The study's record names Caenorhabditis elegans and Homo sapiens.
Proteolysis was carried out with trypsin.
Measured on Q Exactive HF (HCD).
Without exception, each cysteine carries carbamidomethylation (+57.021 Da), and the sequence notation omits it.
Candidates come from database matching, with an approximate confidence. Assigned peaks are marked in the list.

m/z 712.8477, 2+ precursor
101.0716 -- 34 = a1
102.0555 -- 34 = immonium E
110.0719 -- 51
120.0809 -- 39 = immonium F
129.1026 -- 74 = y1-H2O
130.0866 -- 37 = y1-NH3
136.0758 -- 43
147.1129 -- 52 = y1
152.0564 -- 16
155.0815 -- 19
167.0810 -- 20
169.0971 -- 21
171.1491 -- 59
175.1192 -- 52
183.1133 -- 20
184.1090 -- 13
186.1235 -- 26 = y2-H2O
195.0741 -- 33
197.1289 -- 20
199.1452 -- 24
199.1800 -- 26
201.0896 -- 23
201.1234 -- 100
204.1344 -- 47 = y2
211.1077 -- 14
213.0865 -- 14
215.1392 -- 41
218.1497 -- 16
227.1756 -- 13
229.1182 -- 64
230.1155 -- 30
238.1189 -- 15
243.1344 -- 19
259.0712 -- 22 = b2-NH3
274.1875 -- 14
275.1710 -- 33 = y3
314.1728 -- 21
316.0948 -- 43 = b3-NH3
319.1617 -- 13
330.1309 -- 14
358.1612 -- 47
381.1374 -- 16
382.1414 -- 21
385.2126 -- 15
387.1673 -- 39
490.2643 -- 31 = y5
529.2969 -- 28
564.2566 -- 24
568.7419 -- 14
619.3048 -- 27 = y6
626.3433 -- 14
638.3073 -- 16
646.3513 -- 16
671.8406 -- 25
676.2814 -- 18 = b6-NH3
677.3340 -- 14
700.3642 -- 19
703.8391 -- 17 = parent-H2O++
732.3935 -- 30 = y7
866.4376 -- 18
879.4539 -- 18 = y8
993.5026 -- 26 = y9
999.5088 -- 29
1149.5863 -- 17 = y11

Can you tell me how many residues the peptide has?
Number of residues: 13.

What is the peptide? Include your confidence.
QM[+15.9949]GVNFLESQAGK
Probability: 0.99

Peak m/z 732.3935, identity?
That peak, m/z 732.3935, is y7: the last 7 residues (LESQAGK), charge 1+.

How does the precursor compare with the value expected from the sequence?
Theoretical m/z 712.8456; mass error +3.0 ppm.

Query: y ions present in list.
y1, y2, y3, y5, y6, y7, y8, y9 and y11.

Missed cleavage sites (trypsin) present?
It has none.